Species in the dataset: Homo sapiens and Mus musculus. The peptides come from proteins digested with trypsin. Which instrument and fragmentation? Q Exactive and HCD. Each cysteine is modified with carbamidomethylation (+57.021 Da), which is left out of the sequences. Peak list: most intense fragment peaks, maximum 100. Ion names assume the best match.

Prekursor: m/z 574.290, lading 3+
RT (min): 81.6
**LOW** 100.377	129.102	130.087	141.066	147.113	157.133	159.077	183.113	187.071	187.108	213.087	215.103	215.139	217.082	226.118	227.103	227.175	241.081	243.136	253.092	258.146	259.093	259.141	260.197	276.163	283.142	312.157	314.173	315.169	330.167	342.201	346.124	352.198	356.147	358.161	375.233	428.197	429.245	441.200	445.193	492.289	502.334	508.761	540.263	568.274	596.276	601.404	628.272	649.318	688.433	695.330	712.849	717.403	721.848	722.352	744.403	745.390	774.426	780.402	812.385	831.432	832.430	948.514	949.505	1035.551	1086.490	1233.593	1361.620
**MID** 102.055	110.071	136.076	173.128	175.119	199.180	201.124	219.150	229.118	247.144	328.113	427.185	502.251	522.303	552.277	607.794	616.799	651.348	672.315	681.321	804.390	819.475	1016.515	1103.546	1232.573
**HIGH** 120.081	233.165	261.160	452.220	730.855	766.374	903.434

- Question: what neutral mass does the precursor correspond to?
  M = (m/z − 1.00728) × 3 = 1719.848 Da.

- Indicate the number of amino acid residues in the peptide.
  Length: 14 residues.

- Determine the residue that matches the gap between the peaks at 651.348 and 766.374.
  That is a gap of 115.026, so it matches aspartate (D) (residue mass 115.027).

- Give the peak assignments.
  {"y1": 175.12, "y2": 276.16, "y3": 375.23, "y4": 522.30, "y5": 651.35, "y6": 766.37, "y7": 903.43, "y7(2+)": 452.22, "y8": 1016.52, "y8(2+)": 508.76, "y9": 1103.55, "y9(2+)": 552.28, "y10(2+)": 616.80, "y11": 1361.62, "y11(2+)": 681.32, "y12(2+)": 730.86, "y13(2+)": 804.39, "b2": 261.16, "y2-NH3": 259.14, "y10-H2O(2+)": 607.79, "y11-H2O(2+)": 672.32, "y12-H2O(2+)": 721.85, "a2": 233.17, "int. SI-CO": 173.13, "int. SI-H2O": 183.11, "int. SI": 201.12, "int. ES": 217.08, "int. FV-CO": 219.15, "int. VE": 229.12, "int. EE-H2O": 241.08, "int. FV": 247.14, "int. HD": 253.09, "int. EE": 259.09, "int. ESI-H2O": 312.16, "int. EES-H2O": 328.11, "int. ESI": 330.17, "int. EES": 346.12, "int. VEE": 358.16, "int. VEES": 445.19, "Imm-E": 102.06, "Imm-H": 110.07, "Imm-F": 120.08, "y12-H2O(2+) iso1": 722.35}

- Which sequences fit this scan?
  LFVEESIHDEFVTR - very strong